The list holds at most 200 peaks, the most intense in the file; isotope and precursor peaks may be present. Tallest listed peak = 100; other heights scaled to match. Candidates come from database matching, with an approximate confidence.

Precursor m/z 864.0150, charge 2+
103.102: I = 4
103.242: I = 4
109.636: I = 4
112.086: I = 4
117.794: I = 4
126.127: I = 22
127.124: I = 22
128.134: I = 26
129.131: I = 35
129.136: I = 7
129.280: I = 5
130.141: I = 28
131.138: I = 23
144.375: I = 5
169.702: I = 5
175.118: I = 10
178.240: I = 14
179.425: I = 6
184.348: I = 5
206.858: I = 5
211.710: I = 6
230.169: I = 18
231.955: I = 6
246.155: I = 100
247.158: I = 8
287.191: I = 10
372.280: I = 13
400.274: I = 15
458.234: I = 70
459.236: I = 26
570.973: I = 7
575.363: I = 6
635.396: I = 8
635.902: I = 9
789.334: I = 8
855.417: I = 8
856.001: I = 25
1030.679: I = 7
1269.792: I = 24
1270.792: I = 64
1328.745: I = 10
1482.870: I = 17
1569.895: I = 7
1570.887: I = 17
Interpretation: (+229.16)-GIVNAIK(+229.16)DPDAR
Confidence: 90%
Calculated monoisotopic mass: 1726.0143 Da | Error: +0.7 ppm | Bonds covered: 5 of 11 | Measured neutral mass: 1726.015 Da
Assignments: 246.155 is y2 | 458.234 is y4 | 129.131 is reporter | 130.141 is reporter | 459.236 is y4 isotope | 128.134 is reporter | 1269.792 is b8 | 131.138 is reporter | 127.124 is reporter | 126.127 is reporter | 230.169 is intact tag | 400.274 is b2 | 372.280 is a2 | 287.191 is b1 | 175.118 is y1 | 635.902 is b8++ isotope | 635.396 is b8++ | 247.158 is y2 isotope | 129.136 is reporter | 112.086 is imm(R-NH3)

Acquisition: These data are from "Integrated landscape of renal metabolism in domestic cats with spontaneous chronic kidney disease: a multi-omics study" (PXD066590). Organism: Felis catus. Conditions of this sample: material: kidney cortex. Digestion was done with trypsin. Data acquired on Orbitrap Fusion Lumos.